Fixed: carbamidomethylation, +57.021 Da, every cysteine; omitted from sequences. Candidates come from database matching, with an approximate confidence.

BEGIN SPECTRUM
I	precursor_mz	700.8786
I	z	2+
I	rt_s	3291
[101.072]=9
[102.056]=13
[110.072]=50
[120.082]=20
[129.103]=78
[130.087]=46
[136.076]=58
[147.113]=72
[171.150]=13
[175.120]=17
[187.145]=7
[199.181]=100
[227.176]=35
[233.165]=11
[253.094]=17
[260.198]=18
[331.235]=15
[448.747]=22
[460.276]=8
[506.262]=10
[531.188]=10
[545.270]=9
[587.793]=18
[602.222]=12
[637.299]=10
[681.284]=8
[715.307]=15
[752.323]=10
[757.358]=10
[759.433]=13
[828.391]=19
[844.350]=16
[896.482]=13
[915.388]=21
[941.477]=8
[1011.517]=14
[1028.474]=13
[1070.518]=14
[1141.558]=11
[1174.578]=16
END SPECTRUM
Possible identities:
1) IIYDHDALEAIK [confident]
Theoretical neutral mass: 1399.7347 Da
Mass error: +5.6 ppm
Interpreted peaks:
imm(E)	102.056
imm(H)	110.072
y1-H2O	129.103
y1-NH3	130.087
imm(Y)	136.076
y1	147.113
a2	199.181
b2	227.176
DH internal	253.094
y2	260.198
y3	331.235
y8++	448.747
y4	460.276
y9++	506.262
YDHD internal	531.188
y10++	587.793
b6	757.358
y7	759.433
b7	828.391
y8	896.482
b8	941.477
y9	1011.517
b9	1070.518
b10	1141.558
y10	1174.578

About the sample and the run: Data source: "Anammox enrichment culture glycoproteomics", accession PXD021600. Organisms in this study: Candidatus Kuenenia stuttgartensis and Candidatus Brocadia sapporoensis. Recorded for this sample: material: enrichment culture biomass. Digestion enzyme: trypsin. MS instrument: Q Exactive | fragmentation: HCD.